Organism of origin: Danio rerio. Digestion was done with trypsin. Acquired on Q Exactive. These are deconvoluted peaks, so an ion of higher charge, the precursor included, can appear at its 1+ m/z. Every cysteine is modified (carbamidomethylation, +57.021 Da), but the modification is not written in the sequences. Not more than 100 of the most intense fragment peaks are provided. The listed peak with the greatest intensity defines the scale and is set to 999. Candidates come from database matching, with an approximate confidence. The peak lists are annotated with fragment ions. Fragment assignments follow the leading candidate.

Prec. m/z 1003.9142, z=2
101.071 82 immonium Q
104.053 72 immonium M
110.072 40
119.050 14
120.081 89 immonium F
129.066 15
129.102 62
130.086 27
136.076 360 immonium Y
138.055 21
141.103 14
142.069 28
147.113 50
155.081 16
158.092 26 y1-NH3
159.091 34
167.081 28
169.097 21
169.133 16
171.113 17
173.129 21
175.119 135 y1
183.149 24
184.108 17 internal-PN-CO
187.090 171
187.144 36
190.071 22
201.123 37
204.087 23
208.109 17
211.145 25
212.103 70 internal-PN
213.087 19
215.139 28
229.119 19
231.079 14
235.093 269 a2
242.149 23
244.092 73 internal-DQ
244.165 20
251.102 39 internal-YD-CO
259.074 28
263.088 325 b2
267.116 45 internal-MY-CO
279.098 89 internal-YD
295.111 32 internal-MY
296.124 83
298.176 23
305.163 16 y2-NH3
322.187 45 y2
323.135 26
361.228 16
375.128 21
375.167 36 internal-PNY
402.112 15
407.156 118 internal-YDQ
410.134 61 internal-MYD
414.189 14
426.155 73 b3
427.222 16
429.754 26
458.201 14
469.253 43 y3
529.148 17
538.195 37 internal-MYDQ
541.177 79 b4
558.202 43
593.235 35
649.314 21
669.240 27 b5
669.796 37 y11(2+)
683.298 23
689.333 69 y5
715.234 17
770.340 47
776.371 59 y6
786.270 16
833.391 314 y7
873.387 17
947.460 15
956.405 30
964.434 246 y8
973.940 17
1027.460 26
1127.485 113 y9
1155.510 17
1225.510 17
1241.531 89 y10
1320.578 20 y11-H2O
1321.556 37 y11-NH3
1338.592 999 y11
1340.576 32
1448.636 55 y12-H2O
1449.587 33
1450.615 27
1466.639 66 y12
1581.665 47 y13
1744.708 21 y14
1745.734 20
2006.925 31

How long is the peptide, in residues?
16 amino acid residues.

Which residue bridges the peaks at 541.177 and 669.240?
Between the peaks lies a gap of 128.063, matching glutamine (Q), for which the residue mass is 128.059.

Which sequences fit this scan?
MMYDQPNYMGSGYFFR
Estimated confidence: 99%
Alternative assignments: none close

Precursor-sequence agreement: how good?
The computed m/z is 1003.9153; the error is therefore -1.1 ppm.